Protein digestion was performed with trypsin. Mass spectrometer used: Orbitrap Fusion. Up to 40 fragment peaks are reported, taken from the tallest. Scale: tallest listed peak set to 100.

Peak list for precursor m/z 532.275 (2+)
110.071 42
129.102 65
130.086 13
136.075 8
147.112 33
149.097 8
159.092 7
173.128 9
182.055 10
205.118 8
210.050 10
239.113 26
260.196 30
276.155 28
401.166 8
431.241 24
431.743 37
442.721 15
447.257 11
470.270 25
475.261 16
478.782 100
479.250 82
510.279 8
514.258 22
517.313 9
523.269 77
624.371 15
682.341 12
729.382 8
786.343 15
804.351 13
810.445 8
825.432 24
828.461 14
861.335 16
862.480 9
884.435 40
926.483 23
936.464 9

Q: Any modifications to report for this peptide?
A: The answer is no.

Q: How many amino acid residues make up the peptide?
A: 9 residues long.

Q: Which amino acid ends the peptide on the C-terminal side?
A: That is lysine (K).

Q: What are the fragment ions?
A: 147.112 is y1, 260.196 is y2, 825.432 is y7, 926.483 is y8, 239.113 is b2, 804.351 is b7, 129.102 is y1-H2O, 130.086 is y1-NH3, 786.343 is b7-H2O, 523.269 is prec-H2O++, 110.071 is H immonium

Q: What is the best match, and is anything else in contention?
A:
* HTTFSTELK 0.99

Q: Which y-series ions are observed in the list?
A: y1, y2, y7 and y8.